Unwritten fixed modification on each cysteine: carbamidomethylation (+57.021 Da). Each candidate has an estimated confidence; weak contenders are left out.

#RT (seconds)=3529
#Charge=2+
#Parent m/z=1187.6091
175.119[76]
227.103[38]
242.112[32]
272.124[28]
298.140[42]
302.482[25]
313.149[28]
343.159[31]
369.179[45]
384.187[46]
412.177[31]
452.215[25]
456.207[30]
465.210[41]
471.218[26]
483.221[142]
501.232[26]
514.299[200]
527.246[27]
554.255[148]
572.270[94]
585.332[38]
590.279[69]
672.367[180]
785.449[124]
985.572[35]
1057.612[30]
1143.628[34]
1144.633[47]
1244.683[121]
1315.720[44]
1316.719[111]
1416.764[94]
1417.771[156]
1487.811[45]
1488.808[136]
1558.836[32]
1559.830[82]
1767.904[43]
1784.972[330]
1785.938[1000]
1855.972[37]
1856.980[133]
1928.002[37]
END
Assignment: TSTASAAPEAATATSATVISAPIER
Probability correct: 99%
Competing matches: none
Modified residues: none
Share of listed intensity explained: 41%
Precursor neutral mass: 2373.204 Da
Residues the ladder does not order: T1-A6, P8-E9, S15-A16, T17-V18, P22-E24
Annotated peaks: 175.119 = y1; 514.299 = y4; 585.332 = y5; 672.367 = y6; 785.449 = y7; 985.572 = y9; 1143.628 = y11; 1244.683 = y12; 1315.720 = y13; 1416.764 = y14; 1487.811 = y15; 1558.836 = y16; 1855.972 = y19; 590.279 = b7; 1767.904 = y18-NH3; 272.124 = b3-H2O; 343.159 = b4-H2O; 501.232 = b6-H2O; 572.270 = b7-H2O; 227.103 = int. PE; 298.140 = int. APE; 369.179 = int. AAPE; 1144.633 = y11 13C; 1417.771 = y14 13C

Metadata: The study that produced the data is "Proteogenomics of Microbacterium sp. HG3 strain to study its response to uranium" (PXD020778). Origin (species): Microbacterium sp. Experimental condition: strain: HG3. Protease used: trypsin. Instrument for these spectra: Q Exactive HF.